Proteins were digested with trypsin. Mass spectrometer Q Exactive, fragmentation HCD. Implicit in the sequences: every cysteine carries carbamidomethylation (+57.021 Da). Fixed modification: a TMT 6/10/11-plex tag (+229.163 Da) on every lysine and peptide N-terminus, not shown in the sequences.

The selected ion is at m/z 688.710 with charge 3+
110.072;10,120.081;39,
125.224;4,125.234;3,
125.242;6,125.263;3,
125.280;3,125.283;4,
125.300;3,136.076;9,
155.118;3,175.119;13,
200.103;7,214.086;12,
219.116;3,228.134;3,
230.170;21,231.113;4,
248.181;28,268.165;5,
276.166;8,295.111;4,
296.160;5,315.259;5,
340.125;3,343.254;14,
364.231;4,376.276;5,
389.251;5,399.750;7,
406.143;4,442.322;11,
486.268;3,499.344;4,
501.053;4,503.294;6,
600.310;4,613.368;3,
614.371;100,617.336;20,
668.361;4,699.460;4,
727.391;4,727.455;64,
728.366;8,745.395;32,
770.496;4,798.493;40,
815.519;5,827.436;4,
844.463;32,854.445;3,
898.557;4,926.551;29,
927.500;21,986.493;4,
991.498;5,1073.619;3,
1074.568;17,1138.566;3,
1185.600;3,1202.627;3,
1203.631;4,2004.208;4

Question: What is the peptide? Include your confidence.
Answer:
* IVGDLAQFM[Oxidation]VQNNLTR | secure, 99%

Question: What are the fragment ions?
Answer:
y1 175.119
y2 276.166
y3 389.251
y4 503.294
y5 617.336
y6 745.395
y7 844.463
y8 991.498
y9 1138.566
b1 343.254
b2 442.322
b3 499.344
b4 614.371
b5 727.455
b6 798.493
b7 926.551
b8 1073.619
y4-NH3 486.268
y5-NH3 600.310
y6-H2O 727.391
y6-NH3 728.366
y7-NH3 827.436
y8-CH4SO 927.500
y9-CH4SO 1074.568
y10-CH4SO 1202.627
b9-NH3 1203.631
a1 315.259
a5 699.460
a6 770.496
a7 898.557
int(AQ) 200.103
int(VQ) 228.134
int(FM[Oxidation]) 295.111
Imm-F 120.081
intact tag 230.170